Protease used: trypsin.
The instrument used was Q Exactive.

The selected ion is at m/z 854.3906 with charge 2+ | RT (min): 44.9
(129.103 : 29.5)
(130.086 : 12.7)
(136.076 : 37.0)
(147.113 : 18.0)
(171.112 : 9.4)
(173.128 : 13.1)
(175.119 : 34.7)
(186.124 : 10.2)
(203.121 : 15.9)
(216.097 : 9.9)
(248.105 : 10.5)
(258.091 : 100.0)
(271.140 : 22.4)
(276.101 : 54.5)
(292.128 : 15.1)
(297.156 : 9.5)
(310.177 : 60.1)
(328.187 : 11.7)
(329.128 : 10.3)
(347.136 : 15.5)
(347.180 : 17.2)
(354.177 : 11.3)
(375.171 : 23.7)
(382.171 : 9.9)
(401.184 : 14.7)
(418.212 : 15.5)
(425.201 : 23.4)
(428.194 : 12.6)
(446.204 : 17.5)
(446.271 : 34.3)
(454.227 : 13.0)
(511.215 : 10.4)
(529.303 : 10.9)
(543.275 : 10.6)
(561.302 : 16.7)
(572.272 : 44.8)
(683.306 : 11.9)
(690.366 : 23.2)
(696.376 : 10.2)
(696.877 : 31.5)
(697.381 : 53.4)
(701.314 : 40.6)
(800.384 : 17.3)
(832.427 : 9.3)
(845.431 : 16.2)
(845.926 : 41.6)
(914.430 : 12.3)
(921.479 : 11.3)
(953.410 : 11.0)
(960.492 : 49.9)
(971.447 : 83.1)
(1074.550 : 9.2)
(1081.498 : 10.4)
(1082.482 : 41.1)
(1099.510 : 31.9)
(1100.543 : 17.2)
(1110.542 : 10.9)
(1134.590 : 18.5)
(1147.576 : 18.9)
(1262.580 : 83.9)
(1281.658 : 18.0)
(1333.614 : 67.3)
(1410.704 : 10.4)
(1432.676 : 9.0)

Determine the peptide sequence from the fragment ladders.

Precursor (2+) at m/z 854.3906: neutral mass 1706.767 Da.

y-ion series, C-terminus onward, starting at 19.018 (water plus a proton):
y1 147.113: +128.095 = K
y2 310.177: +163.064 = Y
y3 425.201: +115.024 = D
y4 572.272: +147.071 = F
y5 701.314: +129.042 = E
y6 800.384: +99.070 = V
y7 914.430: +114.046 = N
y8 971.447: +57.017 = G
y9 1099.510: +128.063 = Q
y10 1262.580: +163.070 = Y
y11 1333.614: +71.034 = A
y12 1432.676: +99.062 = V
Delta mass, final y ion to intact peptide (MH+): 275.10 = perhaps M(+15.99) + Q (order unknown)

Stepping through the b ions from the N-terminus, beginning from a proton (1.007):
b 276.101: +275.094 = perhaps M(+15.99) + Q (order unknown)
b 375.171: +99.070 = V
b 446.204: +71.033 = A

Result: [275.094]VAYQGNVEFDYK, incomplete where a mass is shown.

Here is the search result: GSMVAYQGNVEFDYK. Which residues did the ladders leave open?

275.094: GSM, 275.094 by calculation
Its calculated mass is 1706.761 Da, and the precursor gives 1706.767.

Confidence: 99%
Annotation: y1-H2O = 129.10 | y1-NH3 = 130.09 | imm Y = 136.08 | y1 = 147.11 | int(VA) = 171.11 | a3 = 248.11 | b3-H2O = 258.09 | int(GNV) = 271.14 | b3 = 276.10 | int(YQ) = 292.13 | y2 = 310.18 | b4 = 375.17 | a5 = 418.21 | y3 = 425.20 | b5-H2O = 428.19 | b5 = 446.20 | y4 = 572.27 | y5-H2O = 683.31 | y5 = 701.31 | y6 = 800.38 | y7 = 914.43 | y8 = 971.45 | y9-H2O = 1081.50 | y9-NH3 = 1082.48 | y9 = 1099.51 | y10 = 1262.58 | y11 = 1333.61 | y12 = 1432.68